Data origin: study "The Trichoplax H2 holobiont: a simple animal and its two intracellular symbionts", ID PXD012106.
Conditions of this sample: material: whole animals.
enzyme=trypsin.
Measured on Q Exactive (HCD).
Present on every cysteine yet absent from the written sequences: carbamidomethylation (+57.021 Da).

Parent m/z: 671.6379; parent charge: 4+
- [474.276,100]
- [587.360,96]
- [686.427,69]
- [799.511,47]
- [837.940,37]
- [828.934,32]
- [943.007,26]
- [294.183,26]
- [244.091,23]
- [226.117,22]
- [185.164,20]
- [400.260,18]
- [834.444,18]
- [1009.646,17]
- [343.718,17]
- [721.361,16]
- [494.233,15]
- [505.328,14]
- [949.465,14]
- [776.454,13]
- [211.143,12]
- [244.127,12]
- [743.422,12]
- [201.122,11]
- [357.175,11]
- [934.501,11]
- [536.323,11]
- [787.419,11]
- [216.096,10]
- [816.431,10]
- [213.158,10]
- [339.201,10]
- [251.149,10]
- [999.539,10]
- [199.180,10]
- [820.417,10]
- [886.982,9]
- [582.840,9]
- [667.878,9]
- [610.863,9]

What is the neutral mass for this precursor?
Subtract 1.00728 from the m/z and multiply the result by 4: 2682.522 Da.

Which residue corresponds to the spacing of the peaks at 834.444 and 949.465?
Gap of 115.021 observed, consistent with residue mass 115.027 for aspartate (D).

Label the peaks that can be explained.
* 474.276 = y4
* 587.360 = y5
* 294.183 = y5++
* 686.427 = y6
* 343.718 = y6++
* 799.511 = y7
* 400.260 = y7++
* 1009.646 = y9
* 505.328 = y9++
* 536.323 = y15+++
* 776.454 = y21+++
* 610.863 = y22++++
* 244.091 = b2
* 357.175 = b3
* 494.233 = b4
* 721.361 = b6
* 834.444 = b7
* 949.465 = b8
* 787.419 = b14++
* 837.940 = b15++
* 943.007 = b17++
* 816.431 = b7-H2O
* 828.934 = b15-H2O++
* 934.501 = b17-NH3++
* 216.096 = a2
* 185.164 = internal LV-CO
* 211.143 = internal PI
* 213.158 = internal LV
* 226.117 = internal PQ
* 244.127 = internal DK
* 251.149 = internal LH
* 339.201 = internal PQL

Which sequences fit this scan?
  NELHNLLDKPQLTGTPILVLGNKR, 0.99